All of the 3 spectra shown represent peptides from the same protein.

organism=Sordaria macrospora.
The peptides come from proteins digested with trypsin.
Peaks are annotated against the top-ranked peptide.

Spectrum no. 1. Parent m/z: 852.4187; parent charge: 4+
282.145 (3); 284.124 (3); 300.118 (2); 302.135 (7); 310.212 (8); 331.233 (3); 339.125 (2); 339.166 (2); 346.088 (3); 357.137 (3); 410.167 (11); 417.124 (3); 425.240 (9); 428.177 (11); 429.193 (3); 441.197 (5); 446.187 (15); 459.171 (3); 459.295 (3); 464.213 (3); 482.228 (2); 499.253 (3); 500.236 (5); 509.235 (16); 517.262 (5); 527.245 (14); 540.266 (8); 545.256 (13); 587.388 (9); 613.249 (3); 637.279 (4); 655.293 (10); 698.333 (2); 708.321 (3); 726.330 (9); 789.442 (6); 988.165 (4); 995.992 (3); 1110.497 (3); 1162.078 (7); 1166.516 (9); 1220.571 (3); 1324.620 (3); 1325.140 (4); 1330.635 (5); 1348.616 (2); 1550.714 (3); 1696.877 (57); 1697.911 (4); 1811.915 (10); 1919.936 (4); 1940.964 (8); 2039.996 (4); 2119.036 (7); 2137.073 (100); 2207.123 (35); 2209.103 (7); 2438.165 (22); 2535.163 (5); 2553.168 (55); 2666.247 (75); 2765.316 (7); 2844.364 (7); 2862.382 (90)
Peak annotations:
2137.073: y(19)
2862.382: y(26)
2666.247: y(24)
1696.877: y(15)
2553.168: y(23)
2438.165: y(22)
446.187: b(5)
527.245: b(6)-18
545.256: b(6)
428.177: b(5)-18
655.293: internal PVIDDD
1811.915: y(16)
425.240: internal PVID
587.388: y(5)
540.266: internal PVIDD
1940.964: y(17)
310.212: internal PVI
2765.316: y(25)
302.135: internal TEA
2844.364: y(26)-18
2119.036: y(19)-18
1162.078: y(21)^2
789.442: y(7)
1330.635: y(12)
517.262: a(6)
441.197: internal PVED
2535.163: y(23)-18
2039.996: y(18)
1325.140: y(24)-17^2
357.137: b(4)-18
417.124: internal DDDA
331.233: y(3)
1324.620: y(24)-18^2
346.088: internal DDD
284.124: internal DAP
459.171: internal IDDD
459.295: y(4)
Rank 1: GSTEAVPVIDDDAPVEDPIRPEEADSDKQLAK [almost certain, 99%]

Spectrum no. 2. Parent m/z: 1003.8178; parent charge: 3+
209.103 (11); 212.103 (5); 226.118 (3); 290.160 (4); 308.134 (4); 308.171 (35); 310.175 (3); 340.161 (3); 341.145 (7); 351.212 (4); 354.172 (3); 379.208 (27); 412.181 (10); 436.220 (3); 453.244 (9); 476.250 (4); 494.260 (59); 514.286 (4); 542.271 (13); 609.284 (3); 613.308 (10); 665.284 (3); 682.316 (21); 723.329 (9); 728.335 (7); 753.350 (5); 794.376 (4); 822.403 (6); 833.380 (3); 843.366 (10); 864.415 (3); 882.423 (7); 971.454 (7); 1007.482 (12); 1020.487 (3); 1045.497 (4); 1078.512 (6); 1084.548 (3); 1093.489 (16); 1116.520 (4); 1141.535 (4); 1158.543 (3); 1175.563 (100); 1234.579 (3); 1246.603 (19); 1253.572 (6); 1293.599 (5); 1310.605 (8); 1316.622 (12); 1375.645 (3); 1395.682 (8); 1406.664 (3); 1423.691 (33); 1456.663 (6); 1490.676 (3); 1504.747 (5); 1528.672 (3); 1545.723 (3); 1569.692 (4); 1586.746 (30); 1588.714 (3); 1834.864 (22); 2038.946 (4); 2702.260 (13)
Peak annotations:
1175.563: y(11)
494.260: y(4)
308.171: b(3)
1423.691: b(14)
1586.746: y(15)
379.208: b(4)
1834.864: b(18)
1246.603: y(12)
2702.260: y(26)
542.271: b(5)
1007.482: y(9)
209.103: internal AH
613.308: b(6)
412.181: internal PNEA
843.366: b(8)
723.329: y(6)
453.244: internal PGANL
1310.605: b(13)
341.145: internal PNE
971.454: b(9)
882.423: b(17)^2
728.335: b(7)
822.403: y(7)
1078.512: y(10)
212.103: internal PN
290.160: b(3)-18
351.212: a(4)
476.250: y(4)-18
1375.645: y(13)
340.161: internal PGAN
609.284: y(5)
310.175: y(2)
1406.664: b(14)-17
226.118: internal PGA
1158.543: y(11)-17
1234.579: y(24)^2
Rank 1: VAHAYADDKPGANLPNEAPAGQVNDPSYK [almost certain, 99%]

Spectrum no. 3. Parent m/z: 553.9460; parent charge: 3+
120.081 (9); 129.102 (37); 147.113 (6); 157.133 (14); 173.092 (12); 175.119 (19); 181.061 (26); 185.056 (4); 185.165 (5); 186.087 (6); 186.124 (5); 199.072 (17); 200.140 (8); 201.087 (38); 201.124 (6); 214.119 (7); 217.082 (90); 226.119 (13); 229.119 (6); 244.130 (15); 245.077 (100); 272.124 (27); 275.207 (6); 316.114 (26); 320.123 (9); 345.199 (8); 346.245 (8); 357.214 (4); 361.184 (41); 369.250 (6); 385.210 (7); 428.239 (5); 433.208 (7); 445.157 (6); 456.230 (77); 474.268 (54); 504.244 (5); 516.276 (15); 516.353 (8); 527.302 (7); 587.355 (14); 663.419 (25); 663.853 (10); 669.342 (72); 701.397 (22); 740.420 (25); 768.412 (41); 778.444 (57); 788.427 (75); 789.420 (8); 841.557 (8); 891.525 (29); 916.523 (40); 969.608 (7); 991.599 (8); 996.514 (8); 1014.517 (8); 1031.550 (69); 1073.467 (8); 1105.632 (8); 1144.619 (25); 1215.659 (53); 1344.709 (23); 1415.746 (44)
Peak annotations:
245.077: b(2)
217.082: a(2)
788.427: y(7)
1031.550: y(9)
474.268: y(4)
1215.659: y(11)
1415.746: y(13)
361.184: y(3)
916.523: y(8)
201.087: internal EA
272.124: internal AEA
316.114: b(3)
1144.619: y(10)
1344.709: y(12)
701.397: y(6)
175.119: y(1)
516.276: y(9)^2
244.130: internal DK
587.355: y(5)
173.092: internal EA-28
663.853: y(12)-18^2
1014.517: y(9)-17
1073.467: b(10)
385.210: internal AEAI
445.157: b(4)
201.124: internal ID-28
229.119: internal ID
357.214: internal IDK
Rank 1: DEAEAIDKSNIIGER [almost certain, 99%]

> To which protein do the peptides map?
Histone chaperone domain-containing protein (SMACR_04537, A0A8S8ZJ92).

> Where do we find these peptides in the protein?
VAHAYADDKPGANLPNEAPAGQVNDPSYK (4-32), GSTEAVPVIDDDAPVEDPIRPEEADSDKQLAK (35-66), DEAEAIDKSNIIGER (67-81).

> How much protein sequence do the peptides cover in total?
Of 104 residues, they cover 76 (73%).